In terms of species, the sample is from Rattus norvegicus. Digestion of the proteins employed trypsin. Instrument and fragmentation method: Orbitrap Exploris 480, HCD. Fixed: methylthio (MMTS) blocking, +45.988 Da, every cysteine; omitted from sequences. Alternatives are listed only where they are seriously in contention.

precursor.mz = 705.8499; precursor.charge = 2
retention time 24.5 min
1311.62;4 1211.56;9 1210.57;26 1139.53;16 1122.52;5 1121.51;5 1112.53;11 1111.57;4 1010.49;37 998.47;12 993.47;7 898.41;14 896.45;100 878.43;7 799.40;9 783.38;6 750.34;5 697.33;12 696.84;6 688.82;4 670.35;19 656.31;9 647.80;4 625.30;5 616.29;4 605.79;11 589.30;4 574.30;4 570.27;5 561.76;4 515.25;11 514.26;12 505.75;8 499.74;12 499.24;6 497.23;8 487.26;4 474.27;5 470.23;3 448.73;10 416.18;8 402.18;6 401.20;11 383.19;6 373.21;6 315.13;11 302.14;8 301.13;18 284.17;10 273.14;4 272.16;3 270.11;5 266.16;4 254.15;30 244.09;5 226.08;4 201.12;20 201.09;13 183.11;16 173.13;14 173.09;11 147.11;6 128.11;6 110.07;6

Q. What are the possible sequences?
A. VTAENPEGVTEHK
Confidence: almost certain, 99%
Alternatives: -

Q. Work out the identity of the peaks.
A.
147.11 y1
284.17 y2
514.26 y4
670.35 y6
799.40 y7
896.45 y8
448.73 y8^2+
1010.49 y9
505.75 y9^2+
1139.53 y10
570.27 y10^2+
1210.57 y11
605.79 y11^2+
1311.62 y12
656.31 y12^2+
201.12 b2
272.16 b3
401.20 b4
515.25 b5
998.47 b10
266.16 y2-18
878.43 y8-18
993.47 y9-17
1121.51 y10-18
1122.52 y10-17
561.76 y10-17^2+
647.80 y12-17^2+
183.11 b2-18
254.15 b3-18
383.19 b4-18
497.23 b5-18
173.13 a2
373.21 a4
696.84 p-18^2+
697.33 p-17^2+
173.09 internal TA
201.09 internal AE
226.08 internal EN-18
244.09 internal EN
302.14 internal TAE
315.13 internal AEN
416.18 internal TAEN
110.07 Imm-H

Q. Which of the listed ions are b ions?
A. b2, b3, b4, b5 and b10.